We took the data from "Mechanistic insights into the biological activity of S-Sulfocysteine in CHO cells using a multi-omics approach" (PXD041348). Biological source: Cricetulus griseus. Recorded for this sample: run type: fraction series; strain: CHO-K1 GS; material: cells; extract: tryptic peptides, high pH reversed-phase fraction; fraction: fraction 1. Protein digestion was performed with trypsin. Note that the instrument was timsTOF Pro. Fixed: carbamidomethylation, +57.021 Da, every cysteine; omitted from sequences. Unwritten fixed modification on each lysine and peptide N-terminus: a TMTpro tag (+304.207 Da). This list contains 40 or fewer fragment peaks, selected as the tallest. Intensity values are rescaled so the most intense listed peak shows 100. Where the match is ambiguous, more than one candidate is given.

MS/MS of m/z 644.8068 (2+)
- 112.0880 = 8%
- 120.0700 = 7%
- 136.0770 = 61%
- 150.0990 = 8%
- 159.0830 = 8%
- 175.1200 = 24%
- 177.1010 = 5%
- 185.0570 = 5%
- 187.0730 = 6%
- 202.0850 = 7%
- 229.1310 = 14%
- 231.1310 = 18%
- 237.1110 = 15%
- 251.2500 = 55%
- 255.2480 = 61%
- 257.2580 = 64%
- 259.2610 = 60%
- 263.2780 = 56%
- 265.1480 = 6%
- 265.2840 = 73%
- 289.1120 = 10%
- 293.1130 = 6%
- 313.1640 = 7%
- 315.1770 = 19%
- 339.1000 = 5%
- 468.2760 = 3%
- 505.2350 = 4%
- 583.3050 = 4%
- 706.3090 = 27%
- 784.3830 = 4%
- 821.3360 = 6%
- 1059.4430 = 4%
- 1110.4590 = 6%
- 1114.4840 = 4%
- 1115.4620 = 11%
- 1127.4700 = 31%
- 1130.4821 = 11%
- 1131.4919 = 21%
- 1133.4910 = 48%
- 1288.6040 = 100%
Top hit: YDSNSGGER
Probability: 0.99
PTMs: only the fixed ones
Elemental formula: C46[13C]7H82N14[15N]2O21
Calculated mass: 1287.6016 Da
Error: -2.0 ppm
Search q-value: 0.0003
Protein's organism: Cricetulus griseus
Observed mass: 1287.599 Da
Peak annotations:
112.0880 → immonium R-NH3
136.0770 → immonium Y
175.1200 → y1
468.2760 → b1
505.2350 → y5
583.3050 → b2
706.3090 → y7
784.3830 → b4
821.3360 → y8
1114.4840 → b8
1288.6040 → parent